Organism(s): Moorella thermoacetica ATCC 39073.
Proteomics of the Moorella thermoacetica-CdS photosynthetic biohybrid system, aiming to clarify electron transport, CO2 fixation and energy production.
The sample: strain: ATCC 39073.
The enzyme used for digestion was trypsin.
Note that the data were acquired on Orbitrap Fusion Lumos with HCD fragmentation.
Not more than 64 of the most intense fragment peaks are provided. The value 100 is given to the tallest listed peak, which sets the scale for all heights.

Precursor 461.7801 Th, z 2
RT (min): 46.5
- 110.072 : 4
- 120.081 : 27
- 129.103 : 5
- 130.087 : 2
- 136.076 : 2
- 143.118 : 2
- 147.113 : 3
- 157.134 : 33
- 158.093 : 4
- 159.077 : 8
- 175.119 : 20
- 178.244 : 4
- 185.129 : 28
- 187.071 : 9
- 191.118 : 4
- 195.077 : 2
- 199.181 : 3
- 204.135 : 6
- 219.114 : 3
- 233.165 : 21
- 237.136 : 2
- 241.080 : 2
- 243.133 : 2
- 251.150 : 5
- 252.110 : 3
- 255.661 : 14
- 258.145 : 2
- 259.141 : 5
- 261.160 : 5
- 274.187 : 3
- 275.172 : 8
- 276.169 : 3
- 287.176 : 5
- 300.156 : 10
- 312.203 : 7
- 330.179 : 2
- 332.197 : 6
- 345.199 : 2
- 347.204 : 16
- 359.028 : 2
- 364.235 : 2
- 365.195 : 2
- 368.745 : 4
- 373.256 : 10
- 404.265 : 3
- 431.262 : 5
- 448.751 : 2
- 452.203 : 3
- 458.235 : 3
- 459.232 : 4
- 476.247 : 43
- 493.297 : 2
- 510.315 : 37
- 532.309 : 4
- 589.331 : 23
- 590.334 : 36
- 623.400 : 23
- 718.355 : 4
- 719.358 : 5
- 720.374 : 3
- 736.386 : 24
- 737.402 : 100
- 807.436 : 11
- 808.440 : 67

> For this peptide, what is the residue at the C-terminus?
R, arginine.

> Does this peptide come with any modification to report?
No, none.

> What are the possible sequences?
DALIHVVR
Confidence: near certain, 99%
Not ruled out: none in contention

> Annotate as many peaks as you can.
- imm H, 110.072
- y1-NH3+, 158.093
- a2+, 159.077
- y1+, 175.119
- b2+, 187.071
- y4++, 255.661
- y2+, 274.187
- b3+, 300.156
- y5++, 312.203
- int LIH, 364.235
- y6++, 368.745
- y3+, 373.256
- y7++, 404.265
- y4+, 510.315
- y5+, 623.400